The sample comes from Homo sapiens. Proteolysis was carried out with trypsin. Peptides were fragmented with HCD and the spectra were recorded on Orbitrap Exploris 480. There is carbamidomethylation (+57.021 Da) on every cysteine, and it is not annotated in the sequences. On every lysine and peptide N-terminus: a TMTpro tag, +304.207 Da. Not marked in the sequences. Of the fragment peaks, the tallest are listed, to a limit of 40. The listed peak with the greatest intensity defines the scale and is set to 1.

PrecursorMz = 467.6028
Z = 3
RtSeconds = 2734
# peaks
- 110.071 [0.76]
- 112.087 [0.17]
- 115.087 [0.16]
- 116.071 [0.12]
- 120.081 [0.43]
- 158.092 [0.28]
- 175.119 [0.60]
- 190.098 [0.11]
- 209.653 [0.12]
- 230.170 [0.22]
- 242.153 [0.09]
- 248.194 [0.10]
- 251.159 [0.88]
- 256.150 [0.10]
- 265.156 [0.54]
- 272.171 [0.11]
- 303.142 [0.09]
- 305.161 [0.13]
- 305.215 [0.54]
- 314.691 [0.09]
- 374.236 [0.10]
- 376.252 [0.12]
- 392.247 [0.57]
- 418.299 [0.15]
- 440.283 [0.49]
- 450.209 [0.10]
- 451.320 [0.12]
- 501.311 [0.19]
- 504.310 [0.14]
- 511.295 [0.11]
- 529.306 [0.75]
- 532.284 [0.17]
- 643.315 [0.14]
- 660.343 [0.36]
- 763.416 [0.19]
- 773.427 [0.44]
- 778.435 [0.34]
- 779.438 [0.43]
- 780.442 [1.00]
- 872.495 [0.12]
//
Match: SHVLQQTQR, probability 0.99
Mods: only the fixed ones; Molecular formula: C53[13C]7H102N18[15N]2O18; Theoretical neutral mass: 1399.7857 Da; Protein match: Hamartin (TSC1, Q92574); Position in protein: 893-901; Observed mass: 1399.787 Da; Order taken from the database: Q6-Q8
Marked peaks: immonium H = 110.071, immonium R-NH3 = 112.087, y1-NH3 = 158.092, y1 = 175.119, b2-H2O²⁺ = 256.150, b2²⁺ = 265.156, cleaved tag = 305.215, b3²⁺ = 314.691, b1 = 392.247, a2 = 501.311, b2-H2O = 511.295, b2 = 529.306, y4 = 532.284, y5-NH3 = 643.315, y5 = 660.343, y6 = 773.427, y7 = 872.495